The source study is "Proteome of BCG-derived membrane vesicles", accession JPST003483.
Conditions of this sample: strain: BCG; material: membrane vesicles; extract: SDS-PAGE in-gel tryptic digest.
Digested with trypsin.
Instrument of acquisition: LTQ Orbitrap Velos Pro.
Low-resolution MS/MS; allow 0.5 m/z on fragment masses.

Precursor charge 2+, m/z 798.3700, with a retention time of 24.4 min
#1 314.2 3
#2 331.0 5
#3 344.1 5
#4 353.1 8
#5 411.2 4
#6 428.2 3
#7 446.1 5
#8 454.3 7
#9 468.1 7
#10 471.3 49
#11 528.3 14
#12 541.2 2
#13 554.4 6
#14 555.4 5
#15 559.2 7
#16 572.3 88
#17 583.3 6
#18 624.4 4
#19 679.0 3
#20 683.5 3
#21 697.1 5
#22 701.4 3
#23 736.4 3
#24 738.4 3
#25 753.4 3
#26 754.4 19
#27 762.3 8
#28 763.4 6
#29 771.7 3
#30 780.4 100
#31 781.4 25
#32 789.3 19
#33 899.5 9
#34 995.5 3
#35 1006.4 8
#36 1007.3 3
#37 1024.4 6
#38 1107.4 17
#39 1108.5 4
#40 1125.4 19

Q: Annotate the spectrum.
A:
ion	m/z
y4	471.3
y5	572.3
y6	701.4
y8	899.5
b3	353.1
b4	468.1
b5	583.3
b9	1024.4
b10	1125.4
y4-17	454.3
y5-18	554.4
y9-18	995.5
b9-18	1006.4
b10-18	1107.4
b7-18 or y7-18	780.4
parent-18^2+	789.3

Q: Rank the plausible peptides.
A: [Gln->pyro-Glu]-QQLDDNTPETPAQR
Probability correct: 99%
Alternatives: none

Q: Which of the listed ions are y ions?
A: y4, y5, y6 and y8.

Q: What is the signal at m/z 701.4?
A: What appears at m/z 701.4 is y6, namely the last 6 residues (ETPAQR), charge 1+.

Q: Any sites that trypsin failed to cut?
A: Missed cleavages: none.